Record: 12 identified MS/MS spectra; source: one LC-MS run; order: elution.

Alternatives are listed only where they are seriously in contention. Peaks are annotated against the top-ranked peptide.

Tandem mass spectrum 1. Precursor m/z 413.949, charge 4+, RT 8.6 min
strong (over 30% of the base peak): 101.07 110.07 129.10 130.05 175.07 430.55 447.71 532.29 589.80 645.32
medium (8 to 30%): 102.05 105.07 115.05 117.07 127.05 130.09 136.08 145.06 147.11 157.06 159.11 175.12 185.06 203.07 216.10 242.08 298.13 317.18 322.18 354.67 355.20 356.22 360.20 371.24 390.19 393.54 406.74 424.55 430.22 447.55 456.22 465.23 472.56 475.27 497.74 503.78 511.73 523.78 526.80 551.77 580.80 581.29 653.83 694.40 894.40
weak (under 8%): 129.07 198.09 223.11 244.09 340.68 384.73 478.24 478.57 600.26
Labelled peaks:
ion	m/z
y(1) +R	175.12
y(3) +PV	371.24
y(6)^2 +PSR	356.22
y(7)^2 +T	406.74
y(8)^2 +H	475.27
y(8)^3	317.18
y(9)^2 +G	503.78
y(10)^2 +G	532.29
y(10)^3	355.20
y(11)^2 +D	589.80
y(11)^3	393.54
y(12)^2 +Q	653.83
y(13)^3 +S	465.23
b(2) +DS	203.07
y(6)-NH3	694.40
y(11)-H2O^2	580.80
y(11)-NH3^2	581.29
y(12)-NH3^2	645.32
b(2)-H2O	185.06
b(3)-H2O	242.08
a(2)	175.07
internal GG	115.05
internal SG-CO	117.07
internal SG-H2O	127.05
internal SG	145.06
internal SQ-H2O	198.09
internal SQ	216.10
internal QD	244.09
Q immonium	101.07
H immonium	110.07
Call: DSGSQDGGHTPSRPVR - 99%

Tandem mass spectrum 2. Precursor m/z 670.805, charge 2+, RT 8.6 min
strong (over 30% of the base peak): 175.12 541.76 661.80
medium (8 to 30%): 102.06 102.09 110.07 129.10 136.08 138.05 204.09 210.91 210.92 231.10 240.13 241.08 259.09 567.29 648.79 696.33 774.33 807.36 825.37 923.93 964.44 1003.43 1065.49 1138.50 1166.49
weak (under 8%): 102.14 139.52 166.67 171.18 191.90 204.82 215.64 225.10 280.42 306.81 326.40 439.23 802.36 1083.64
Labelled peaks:
ion	m/z
y(1) +R	175.12
y(3) +TY	439.23
y(4) +Q	567.29
y(5) +E	696.33
y(6) +E	825.37
y(8)^2 +TR	541.76
b(2) +EE	259.09
b(6)	774.33
b(8) +QT	1003.43
b(9) +Y	1166.49
y(6)-H2O	807.36
y(7)-NH3	964.44
y(8)-NH3	1065.49
b(2)-H2O	241.08
a(1)	102.06
a(2)	231.10
a(9)	1138.50
precursor-H2O^2	661.80
Y immonium	136.08
Call: EETREEQTYR - 99%

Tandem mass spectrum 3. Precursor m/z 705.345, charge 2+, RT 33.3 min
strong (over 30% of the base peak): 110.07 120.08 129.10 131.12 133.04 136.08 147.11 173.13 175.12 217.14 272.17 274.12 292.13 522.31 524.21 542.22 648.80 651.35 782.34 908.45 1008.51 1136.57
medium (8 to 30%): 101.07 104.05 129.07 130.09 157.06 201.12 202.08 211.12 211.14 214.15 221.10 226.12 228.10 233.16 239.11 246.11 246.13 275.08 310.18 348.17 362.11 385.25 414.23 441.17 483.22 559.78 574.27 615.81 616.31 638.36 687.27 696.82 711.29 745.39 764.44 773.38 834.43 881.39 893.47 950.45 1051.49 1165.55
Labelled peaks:
ion	m/z
y(1) +R	175.12
y(2) +P	272.17
y(3) +L	385.25
y(4) +H	522.31
y(5) +E	651.35
y(6) +I	764.44
y(7) +E	893.47
y(8) +D	1008.51
y(9) +Q	1136.57
y(10)^2 +C(+57.02)	648.80
b(2) +LC(+57.02)	274.12
y(9)-H2O^2	559.78
a(2)	246.13
Q immonium	101.07
H immonium	110.07
C(cam) immonium	133.04
Call: LC(+57.02)QDEIEHLPR - 99%

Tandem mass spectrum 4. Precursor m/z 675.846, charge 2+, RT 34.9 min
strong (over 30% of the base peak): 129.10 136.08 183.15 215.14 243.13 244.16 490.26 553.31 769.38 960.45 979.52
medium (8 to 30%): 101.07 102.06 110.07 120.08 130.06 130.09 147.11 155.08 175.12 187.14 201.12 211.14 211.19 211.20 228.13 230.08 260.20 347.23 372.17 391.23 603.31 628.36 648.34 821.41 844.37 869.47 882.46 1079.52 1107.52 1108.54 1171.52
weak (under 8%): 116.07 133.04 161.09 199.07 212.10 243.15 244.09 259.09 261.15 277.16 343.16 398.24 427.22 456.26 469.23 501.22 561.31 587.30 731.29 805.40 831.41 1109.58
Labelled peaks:
ion	m/z
y(1) +R	175.12
y(4) +PSP	456.26
y(5) +P	553.31
y(7) +SE	769.38
y(8) +I	882.46
y(9) +P	979.52
y(9)^2	490.26
b(2) +LE	243.13
b(3) +E	372.17
b(4) +P	469.23
b(10)	1079.52
a(2)	215.14
internal EPIS	427.22
E immonium	102.06
Call: LEEPISEPPSPR - 99%

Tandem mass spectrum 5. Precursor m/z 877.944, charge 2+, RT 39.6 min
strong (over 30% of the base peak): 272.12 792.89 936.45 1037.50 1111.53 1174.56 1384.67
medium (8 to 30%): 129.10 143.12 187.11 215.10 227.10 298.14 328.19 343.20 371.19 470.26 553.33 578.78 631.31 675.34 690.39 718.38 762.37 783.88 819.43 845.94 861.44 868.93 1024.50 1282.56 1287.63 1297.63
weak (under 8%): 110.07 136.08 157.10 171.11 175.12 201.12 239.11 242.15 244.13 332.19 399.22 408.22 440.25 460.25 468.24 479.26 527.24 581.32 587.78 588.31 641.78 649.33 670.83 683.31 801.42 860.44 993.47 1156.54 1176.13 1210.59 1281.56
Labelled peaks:
ion	m/z
y(1) +R	175.12
y(6)	683.31
y(9) +PGV	936.45
y(10) +T	1037.50
y(11) +H	1174.56
y(11)^2	587.78
y(12) +L	1287.63
y(15)^2 +PEA	792.89
b(2) +GL	171.11
b(5) +PEA	468.24
b(6) +L	581.32
b(7) +H	718.38
b(8) +T	819.43
y(11)-H2O	1156.54
y(11)-H2O^2	578.78
y(13)-H2O^2	670.83
y(15)-H2O^2	783.88
b(8)-H2O	801.42
a(2)	143.12
a(5)	440.25
a(6)	553.33
a(7)	690.39
precursor-H2O^2	868.93
internal GV-CO	129.10
internal GV	157.10
internal PE	227.10
internal HT	239.11
internal VGS	244.13
internal PEA	298.14
internal PEALHT	649.33
H immonium	110.07
Y immonium	136.08
Call: GLPEALHTPGVGSNYSR - 90%

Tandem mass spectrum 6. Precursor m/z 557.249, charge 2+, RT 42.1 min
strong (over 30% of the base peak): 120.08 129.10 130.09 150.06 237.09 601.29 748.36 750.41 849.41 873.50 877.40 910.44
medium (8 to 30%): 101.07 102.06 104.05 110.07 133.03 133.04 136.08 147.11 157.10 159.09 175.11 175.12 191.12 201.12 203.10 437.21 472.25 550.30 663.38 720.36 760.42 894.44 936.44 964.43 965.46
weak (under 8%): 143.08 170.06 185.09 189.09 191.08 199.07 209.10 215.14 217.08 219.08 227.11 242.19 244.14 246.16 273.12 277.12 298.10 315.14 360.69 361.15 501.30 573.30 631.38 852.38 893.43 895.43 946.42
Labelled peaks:
ion	m/z
y(1) +M	150.06
y(2) +S	237.09
b(2) +SR	244.14
b(4) +ID	472.25
b(5) +E	601.29
b(6) +F	748.36
b(7) +E	877.40
b(8) +S	964.43
y(2)-H2O	219.08
b(2)-NH3	227.11
b(8)-H2O	946.42
a(5)	573.30
a(6)	720.36
a(7)	849.41
a(8)	936.44
internal ES-CO	189.09
internal ES-H2O	199.07
internal ES	217.08
internal EF	277.12
E immonium	102.06
M immonium	104.05
F immonium	120.08
Call: SRIDEFESM - 99%

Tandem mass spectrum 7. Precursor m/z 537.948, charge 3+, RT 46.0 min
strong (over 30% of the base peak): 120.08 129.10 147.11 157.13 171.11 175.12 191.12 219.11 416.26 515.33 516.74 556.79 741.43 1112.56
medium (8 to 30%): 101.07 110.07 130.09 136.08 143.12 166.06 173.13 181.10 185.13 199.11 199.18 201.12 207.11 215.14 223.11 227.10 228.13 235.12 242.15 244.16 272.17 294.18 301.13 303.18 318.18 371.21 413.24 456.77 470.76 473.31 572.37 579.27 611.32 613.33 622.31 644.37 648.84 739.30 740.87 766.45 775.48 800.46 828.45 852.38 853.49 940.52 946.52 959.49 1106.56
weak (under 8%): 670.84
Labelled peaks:
ion	m/z
y(1) +R	175.12
y(2) +Q	303.18
y(3) +I	416.26
y(4) +V	515.33
y(5) +E	644.37
y(6) +P	741.43
y(6)^2	371.21
y(7) +S	828.45
y(8) +M	959.49
y(9) +F	1106.56
y(10)^2 +H	622.31
y(11)^2 +P	670.84
b(2) +LG	171.11
y(13)-H2O^2	740.87
a(2)	143.12
a(3)	244.16
Q immonium	101.07
H immonium	110.07
F immonium	120.08
Call: LGTPHFMSPEVIQR - 99%

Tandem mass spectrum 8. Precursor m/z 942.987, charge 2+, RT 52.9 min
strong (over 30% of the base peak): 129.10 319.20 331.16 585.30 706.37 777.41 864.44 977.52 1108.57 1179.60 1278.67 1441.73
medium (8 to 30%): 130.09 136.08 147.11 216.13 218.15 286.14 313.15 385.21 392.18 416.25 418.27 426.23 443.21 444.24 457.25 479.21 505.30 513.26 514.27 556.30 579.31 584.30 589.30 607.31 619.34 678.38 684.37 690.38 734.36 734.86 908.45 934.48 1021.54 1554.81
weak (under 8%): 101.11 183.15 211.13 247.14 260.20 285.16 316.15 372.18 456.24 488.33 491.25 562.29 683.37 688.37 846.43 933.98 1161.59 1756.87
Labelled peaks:
ion	m/z
y(1) +K	147.11
y(2) +A	218.15
y(3) +T	319.20
y(4) +V	418.27
y(5) +S	505.30
y(6) +N	619.34
y(7) +A	690.38
y(9) +SS	864.44
y(10) +L	977.52
y(12) +AM	1179.60
y(13) +V	1278.67
y(14) +Y	1441.73
y(15) +I	1554.81
y(17) +SD	1756.87
b(2) +KS	216.13
b(3) +D	331.16
b(4) +I	444.24
b(5) +Y	607.31
b(6) +V	706.37
b(7) +A	777.41
b(8) +M	908.45
b(9) +L	1021.54
b(10) +S	1108.57
b(14)^2	734.36
y(1)-H2O	129.10
y(1)-NH3	130.09
y(9)-H2O	846.43
y(12)-H2O	1161.59
b(3)-H2O	313.15
b(4)-H2O	426.23
b(5)-H2O	589.30
b(6)-H2O	688.37
a(1)	101.11
a(4)	416.25
a(5)	579.31
a(6)	678.38
precursor-H2O^2	933.98
precursor-NH3^2	934.48
internal SDI	316.15
internal DIY	392.18
internal SDIY	479.21
internal DIYV	491.25
Y immonium	136.08
b(14)^2 isotope	734.86
Call: KSDIYVAMLSSANSVTAK - 99%

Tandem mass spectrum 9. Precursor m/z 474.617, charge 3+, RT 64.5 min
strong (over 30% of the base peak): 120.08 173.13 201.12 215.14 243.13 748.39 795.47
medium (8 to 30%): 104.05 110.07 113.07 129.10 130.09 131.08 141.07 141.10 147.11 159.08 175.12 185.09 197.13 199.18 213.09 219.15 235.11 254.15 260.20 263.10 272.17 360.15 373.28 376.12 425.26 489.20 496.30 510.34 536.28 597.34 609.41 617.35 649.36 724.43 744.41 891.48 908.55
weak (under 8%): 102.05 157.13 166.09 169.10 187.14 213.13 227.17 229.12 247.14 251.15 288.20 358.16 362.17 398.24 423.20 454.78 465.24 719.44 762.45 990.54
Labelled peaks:
ion	m/z
y(1) +K	147.11
y(2) +I	260.20
y(3) +L	373.28
y(3)^2	187.14
y(4) +H	510.34
y(5) +V	609.41
y(6) +D	724.43
y(7) +A	795.47
y(7)^2	398.24
y(8) +L	908.55
y(8)^2	454.78
b(2) +GT	159.08
y(1)-H2O	129.10
y(1)-NH3	130.09
b(2)-H2O	141.07
b(3)-H2O	254.15
a(2)	131.08
internal ADVH	423.20
internal DVHL	465.24
E immonium	102.05
H immonium	110.07
Call: GTIEILADVHLIK - 99%
Likely also present: APDFVFFTAHLR/3 at m/z 474.25, with b(2) 169.10, y(1) 175.12, y(2) 288.20, y(3) 425.26, y(4) 496.30, y(5) 597.34, y(6) 744.41, y(7) 891.48, y(8) 990.54

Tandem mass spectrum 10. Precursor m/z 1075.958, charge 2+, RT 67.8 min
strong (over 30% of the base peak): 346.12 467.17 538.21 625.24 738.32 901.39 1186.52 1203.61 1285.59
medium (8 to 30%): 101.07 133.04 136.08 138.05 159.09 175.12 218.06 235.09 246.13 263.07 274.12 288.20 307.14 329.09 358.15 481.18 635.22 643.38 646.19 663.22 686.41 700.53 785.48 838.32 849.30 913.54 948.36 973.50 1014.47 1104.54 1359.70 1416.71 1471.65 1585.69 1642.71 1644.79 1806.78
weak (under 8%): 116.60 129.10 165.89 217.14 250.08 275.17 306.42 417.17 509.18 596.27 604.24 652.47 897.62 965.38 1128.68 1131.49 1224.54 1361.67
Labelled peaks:
ion	m/z
y(2) +C(+57.02)K	307.14
y(3) +C(+57.02)	467.17
y(4) +A	538.21
y(5) +S	625.24
y(6) +I	738.32
y(7) +Y	901.39
y(8) +L	1014.47
y(10) +GD	1186.52
y(11) +V	1285.59
y(12) +W	1471.65
y(14) +GN	1642.71
b(2) +C(+57.02)G	218.06
b(3) +Q	346.12
b(4) +Y	509.18
b(8)	965.38
y(1)-H2O	129.10
b(3)-NH3	329.09
b(6)-NH3	663.22
b(7)-NH3	849.30
b(8)-NH3	948.36
a(1)	133.04
a(4)	481.18
internal GNW	358.15
Q immonium	101.07
Y immonium	136.08
W immonium	159.09
Call: C(+57.02)GQYGNWVGDLYISAC(+57.02)C(+57.02)K - 99%

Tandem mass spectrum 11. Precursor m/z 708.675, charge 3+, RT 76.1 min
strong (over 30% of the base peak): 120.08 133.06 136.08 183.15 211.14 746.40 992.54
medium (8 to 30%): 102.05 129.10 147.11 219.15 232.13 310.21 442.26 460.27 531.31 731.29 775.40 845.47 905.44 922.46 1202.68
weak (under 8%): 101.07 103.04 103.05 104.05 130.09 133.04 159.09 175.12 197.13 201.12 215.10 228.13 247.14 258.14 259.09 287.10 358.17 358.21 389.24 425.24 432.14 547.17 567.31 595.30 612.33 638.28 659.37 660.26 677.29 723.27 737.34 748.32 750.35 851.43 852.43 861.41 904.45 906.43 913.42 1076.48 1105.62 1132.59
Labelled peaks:
ion	m/z
y(1) +N	133.06
y(2) +V	232.13
y(4) +PI	442.26
b(3) +GND	287.10
b(6) +YNL	677.29
b(7) +A	748.32
b(8) +I	861.41
y(2)-NH3	215.10
y(4)-NH3	425.24
b(5)-NH3	547.17
b(6)-NH3	660.26
b(7)-NH3	731.29
internal VPI	310.21
E immonium	102.05
F immonium	120.08
C(cam) immonium	133.04
Y immonium	136.08
Call: GNDYNLAIESGC(+57.02)AFAVPIVN - 90%

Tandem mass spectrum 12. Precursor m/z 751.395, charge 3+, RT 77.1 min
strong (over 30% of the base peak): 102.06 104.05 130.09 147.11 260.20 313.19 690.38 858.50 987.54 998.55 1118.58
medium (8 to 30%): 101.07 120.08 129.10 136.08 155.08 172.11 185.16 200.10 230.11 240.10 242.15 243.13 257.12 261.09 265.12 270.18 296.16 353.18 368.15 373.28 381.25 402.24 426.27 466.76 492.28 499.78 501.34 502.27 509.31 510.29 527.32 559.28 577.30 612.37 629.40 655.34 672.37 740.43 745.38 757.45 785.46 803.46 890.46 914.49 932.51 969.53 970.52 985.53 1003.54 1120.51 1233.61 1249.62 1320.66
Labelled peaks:
ion	m/z
y(1) +K	147.11
y(2) +I	260.20
y(3) +L	373.28
y(4) +Q	501.34
y(5) +Q	629.40
y(6) +Q	757.45
y(7) +T	858.50
y(8) +E	987.54
y(9) +M	1118.58
y(10) +M	1249.62
y(11) +A	1320.66
b(2) +QA	200.10
b(3) +I	313.19
b(4) +I	426.27
b(5) +T	527.32
b(6) +Y	690.38
b(7) +L	803.46
b(8) +E	932.51
b(9) +A	1003.54
y(1)-H2O	129.10
y(1)-NH3	130.09
y(5)-NH3	612.37
y(6)-NH3	740.43
y(8)-H2O	969.53
y(8)-NH3	970.52
b(3)-NH3	296.16
b(5)-H2O	509.31
b(5)-NH3	510.29
b(6)-H2O	672.37
b(7)-H2O	785.46
b(8)-H2O	914.49
b(9)-H2O	985.53
a(1)	101.07
a(2)	172.11
precursor-H2O^3	745.38
internal TQ	230.11
internal QL	242.15
internal LE	243.13
internal QQ	257.12
internal ME	261.09
internal TY	265.12
E immonium	102.06
M immonium	104.05
Y immonium	136.08
Call: QAIITYLEAMMETQQQLIK - 99%

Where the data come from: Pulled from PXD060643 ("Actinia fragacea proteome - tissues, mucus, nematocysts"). Taxonomy: Actinia fragacea. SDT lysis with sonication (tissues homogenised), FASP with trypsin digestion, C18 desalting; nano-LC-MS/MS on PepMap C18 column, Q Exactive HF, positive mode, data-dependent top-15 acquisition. Conditions of this sample: material: nematocysts; extract: SDT buffer protein extract, trypsin digest. Digestion: trypsin. The peptides were measured on Q Exactive HF.